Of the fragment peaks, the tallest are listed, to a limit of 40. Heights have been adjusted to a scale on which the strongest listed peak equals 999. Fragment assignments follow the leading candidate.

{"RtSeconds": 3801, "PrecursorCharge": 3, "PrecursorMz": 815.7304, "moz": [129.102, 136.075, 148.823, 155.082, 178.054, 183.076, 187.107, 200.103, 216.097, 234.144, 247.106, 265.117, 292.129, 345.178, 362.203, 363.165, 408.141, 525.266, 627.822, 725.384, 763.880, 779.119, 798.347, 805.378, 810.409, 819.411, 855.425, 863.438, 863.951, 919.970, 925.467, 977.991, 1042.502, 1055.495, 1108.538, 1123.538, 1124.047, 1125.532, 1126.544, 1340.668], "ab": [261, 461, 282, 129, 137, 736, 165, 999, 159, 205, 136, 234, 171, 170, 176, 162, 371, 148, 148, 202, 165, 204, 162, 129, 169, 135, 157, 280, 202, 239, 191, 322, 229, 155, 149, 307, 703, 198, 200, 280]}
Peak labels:
129.102,y_1-H2O
136.075,immonium Y
183.076,b_2-NH3
200.103,b_2
216.097,int(QS)
234.144,y_2
292.129,int(QY)
345.178,y_3-NH3
362.203,y_3
363.165,b_3
408.141,int(YED)
525.266,y_4
725.384,y_6
763.880,y_13(2+)
819.411,y_14-NH3(2+)
863.438,y_15(2+)
919.970,y_16(2+)
925.467,y_8
1042.502,b_18(2+)
1123.538,y_19(2+)
1124.047,y_19(2+) iso1
1125.532,y_10
1126.544,y_10 iso1
1340.668,y_12
Possible sequences: {"AQYEDIAQK(cm)SKAEAESLYQSK": "70%", "AQYEDIAQKSK(cm)AEAESLYQSK": "5%"}

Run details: The material is from Mus musculus. Sample conditions: material: keratinocytes; genotype: Cre-inducible TurboID-MAP3K1 transgenic. The proteins had been digested by trypsin. These are HCD spectra acquired on Orbitrap Eclipse.